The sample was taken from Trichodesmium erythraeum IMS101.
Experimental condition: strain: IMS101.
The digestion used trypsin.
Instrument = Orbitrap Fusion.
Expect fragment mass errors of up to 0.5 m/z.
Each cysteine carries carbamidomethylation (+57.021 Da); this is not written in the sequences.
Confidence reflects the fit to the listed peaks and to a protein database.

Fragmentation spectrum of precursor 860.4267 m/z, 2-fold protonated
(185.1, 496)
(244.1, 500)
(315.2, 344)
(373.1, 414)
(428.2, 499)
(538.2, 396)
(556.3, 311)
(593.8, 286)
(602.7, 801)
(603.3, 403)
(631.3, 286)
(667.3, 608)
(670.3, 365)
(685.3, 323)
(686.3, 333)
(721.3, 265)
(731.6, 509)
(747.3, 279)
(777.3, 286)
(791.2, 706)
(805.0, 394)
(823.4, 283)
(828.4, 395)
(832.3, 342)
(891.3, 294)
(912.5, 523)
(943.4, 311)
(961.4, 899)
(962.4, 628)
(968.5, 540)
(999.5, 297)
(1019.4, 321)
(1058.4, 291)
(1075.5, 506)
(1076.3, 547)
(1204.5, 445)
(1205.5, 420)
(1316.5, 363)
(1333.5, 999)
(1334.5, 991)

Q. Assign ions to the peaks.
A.
- b4, 315.2
- b5, 428.2
- b6-18 or b10^2, 538.2
- b6, 556.3
- b11-18^2, 593.8
- b11^2, 602.7
- b7-18 or b12^2, 667.3
- b7, 685.3
- b8, 832.3
- b9-18, 943.4
- b9, 961.4
- b9 isotope, 962.4
- b10-17, 1058.4
- b10, 1075.5
- b11, 1204.5
- b11 isotope, 1205.5
- b12, 1333.5
- b12 isotope, 1334.5

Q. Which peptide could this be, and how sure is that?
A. AGEGLKEFENEEIIAA
Probability correct: 99%